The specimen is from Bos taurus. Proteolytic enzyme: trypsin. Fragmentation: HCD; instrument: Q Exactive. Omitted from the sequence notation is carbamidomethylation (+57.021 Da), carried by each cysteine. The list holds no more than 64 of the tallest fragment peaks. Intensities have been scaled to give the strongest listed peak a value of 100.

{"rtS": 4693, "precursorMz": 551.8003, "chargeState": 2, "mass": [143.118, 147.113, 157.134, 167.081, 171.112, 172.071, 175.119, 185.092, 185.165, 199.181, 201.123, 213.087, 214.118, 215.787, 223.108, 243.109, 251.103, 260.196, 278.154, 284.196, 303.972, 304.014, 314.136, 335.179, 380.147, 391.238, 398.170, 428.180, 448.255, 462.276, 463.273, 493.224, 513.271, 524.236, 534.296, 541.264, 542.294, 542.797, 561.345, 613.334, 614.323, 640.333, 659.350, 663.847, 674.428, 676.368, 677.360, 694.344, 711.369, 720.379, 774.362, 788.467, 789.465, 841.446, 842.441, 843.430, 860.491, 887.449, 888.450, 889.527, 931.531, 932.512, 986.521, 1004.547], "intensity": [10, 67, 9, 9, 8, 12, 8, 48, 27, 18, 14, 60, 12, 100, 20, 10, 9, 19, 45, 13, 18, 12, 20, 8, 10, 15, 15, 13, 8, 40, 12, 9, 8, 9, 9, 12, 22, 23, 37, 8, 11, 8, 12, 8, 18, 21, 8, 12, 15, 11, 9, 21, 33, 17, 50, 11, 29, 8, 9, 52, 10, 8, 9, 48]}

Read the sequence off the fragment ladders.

A neutral mass of 1101.586 Da follows from the precursor at m/z 551.8003 with charge 2+.

y series read C-terminus first; origin at water plus a proton (19.018):
y1 147.113: +128.095 = K
y2 278.154: +131.041 = M
y3 335.179: +57.025 = G
y4 448.255: +113.076 = L/I
y5 561.345: +113.090 = L/I
y6 676.368: +115.023 = D
y7 789.465: +113.097 = L/I
y8 860.491: +71.026 = A
y9 931.531: +71.040 = A
Final y -> MH+: 171.06 = a gap (could be G + N, in either order)

b fragments, read from the N-terminus, starting with one proton (1.007):
b2 172.071: +171.064 = a gap (could be G + N, in either order)
b3 243.109: +71.038 = A

These singly charged ions give only part of the sequence: [gap 171.064]AALDLLGMK. Read L as L or I.

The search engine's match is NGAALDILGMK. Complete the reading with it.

NG accounts for the 171.064 gap (calc. 171.064).
Total: 1101.585 Da calculated, 1101.586 Da from the precursor.

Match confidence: 99%
Matched peaks: y(1) +K = 147.113; y(2) +M = 278.154; y(3) +G = 335.179; y(4) +L = 448.255; y(5) +I = 561.345; y(6) +D = 676.368; y(7) +L = 789.465; y(8) +A = 860.491; y(9) +A = 931.531; b(2) +NG = 172.071; b(3) +A = 243.109; y(6)-NH3 = 659.350; b(6)-H2O = 524.236; precursor-H2O++ = 542.797; int ILG = 284.196